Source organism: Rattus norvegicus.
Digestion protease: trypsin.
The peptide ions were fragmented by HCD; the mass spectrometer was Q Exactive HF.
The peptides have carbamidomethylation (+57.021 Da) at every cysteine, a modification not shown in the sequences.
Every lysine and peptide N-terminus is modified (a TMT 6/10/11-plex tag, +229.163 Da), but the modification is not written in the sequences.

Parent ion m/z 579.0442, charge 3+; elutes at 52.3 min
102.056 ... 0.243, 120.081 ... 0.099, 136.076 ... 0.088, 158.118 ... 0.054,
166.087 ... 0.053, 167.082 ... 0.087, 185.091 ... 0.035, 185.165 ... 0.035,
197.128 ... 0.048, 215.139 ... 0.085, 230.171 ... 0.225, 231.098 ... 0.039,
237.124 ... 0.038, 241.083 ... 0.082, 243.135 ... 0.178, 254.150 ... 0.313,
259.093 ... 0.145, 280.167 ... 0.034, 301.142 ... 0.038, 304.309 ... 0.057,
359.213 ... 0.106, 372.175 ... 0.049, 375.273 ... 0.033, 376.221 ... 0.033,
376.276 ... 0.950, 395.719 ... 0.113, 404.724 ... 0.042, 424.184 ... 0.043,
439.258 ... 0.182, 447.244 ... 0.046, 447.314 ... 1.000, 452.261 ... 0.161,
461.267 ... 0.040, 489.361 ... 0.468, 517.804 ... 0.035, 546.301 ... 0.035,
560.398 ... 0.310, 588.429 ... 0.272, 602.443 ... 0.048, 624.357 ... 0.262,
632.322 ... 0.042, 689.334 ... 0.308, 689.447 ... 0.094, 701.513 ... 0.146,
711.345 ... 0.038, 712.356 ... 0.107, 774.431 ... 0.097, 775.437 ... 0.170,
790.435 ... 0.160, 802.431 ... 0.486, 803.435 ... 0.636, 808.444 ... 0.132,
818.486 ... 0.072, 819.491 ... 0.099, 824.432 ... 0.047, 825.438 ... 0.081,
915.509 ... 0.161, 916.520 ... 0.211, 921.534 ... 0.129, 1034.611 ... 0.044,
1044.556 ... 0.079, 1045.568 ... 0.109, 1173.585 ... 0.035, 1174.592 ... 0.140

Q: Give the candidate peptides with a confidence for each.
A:
#1 EPPAPSLLLVLK | 99%

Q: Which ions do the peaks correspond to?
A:
102.056 imm. E
230.171 cleaved tag
359.213 b1
376.276 y1
489.361 y2
588.429 y3
624.357 b4
701.513 y4
790.435 b6-H2O
808.444 b6
921.534 b7
1034.611 b8

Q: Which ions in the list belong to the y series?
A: y1, y2, y3 and y4.

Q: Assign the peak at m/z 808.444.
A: Peak at m/z 808.444, assigned b6: the first 6 residues (EPPAPS), charge 1+.

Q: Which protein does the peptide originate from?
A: Inositol hexakisphosphate and diphosphoinositol-pentakisphosphate kinase 1 (Ppip5k1, P0C644), residues 513 to 524 (other genes whose proteins hold it: 1).

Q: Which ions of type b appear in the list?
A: b1, b4, b6, b7 and b8.